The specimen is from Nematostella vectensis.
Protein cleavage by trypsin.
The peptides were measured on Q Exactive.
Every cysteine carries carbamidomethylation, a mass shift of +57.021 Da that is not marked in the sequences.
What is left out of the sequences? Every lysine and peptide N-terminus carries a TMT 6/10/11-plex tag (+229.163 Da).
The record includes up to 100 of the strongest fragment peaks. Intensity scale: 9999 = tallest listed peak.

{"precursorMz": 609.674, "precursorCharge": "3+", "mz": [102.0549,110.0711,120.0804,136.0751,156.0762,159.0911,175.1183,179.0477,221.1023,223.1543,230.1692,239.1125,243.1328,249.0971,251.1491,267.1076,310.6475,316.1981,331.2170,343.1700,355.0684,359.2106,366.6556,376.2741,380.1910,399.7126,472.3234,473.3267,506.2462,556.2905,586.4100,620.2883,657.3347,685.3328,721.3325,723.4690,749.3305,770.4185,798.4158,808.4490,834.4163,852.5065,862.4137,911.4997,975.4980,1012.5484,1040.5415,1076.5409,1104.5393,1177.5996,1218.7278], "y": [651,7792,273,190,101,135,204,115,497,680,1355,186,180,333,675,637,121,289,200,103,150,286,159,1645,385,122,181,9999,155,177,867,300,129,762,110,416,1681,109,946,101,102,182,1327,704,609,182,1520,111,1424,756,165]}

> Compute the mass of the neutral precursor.
1826.000 Da, which is the difference m/z − 1.00728 multiplied by 3.

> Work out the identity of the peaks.
376.2741: y1 +K
473.3267: y2 +P
586.4100: y3 +L
723.4690: y4 +H
852.5065: y5 +E
359.2106: b1 +E
506.2462: b2 +M[Oxidation]
620.2883: b3 +N
749.3305: b4 +E
862.4137: b5 +L
975.4980: b6 +L
1104.5393: b7 +E
556.2905: b3-CH4SO
685.3328: b4-CH4SO
798.4158: b5-CH4SO
911.4997: b6-CH4SO
1040.5415: b7-CH4SO
1177.5996: b8-CH4SO
331.2170: a1
721.3325: a4
834.4163: a5
1076.5409: a7
223.1543: int. HL-CO
239.1125: int. EH-CO
243.1328: int. EL
249.0971: int. EH-H2O
251.1491: int. HL
267.1076: int. EH
380.1910: int. LEH
102.0549: imm(E)
110.0711: imm(H)
230.1692: tag ion

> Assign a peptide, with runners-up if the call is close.
1) EM[Oxidation]NELLEHLPK 99%

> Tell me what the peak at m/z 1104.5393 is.
You are looking at b7 at m/z 1104.5393, which corresponds to the first 7 residues (EMNELLE), charge 1+.

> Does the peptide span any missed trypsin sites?
None.

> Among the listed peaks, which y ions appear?
y1, y2, y3, y4 and y5.

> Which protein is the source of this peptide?
Protein transport protein Sec24C (NEMVEDRAFT_v1g103120, A7S3D9), residues 365 to 375.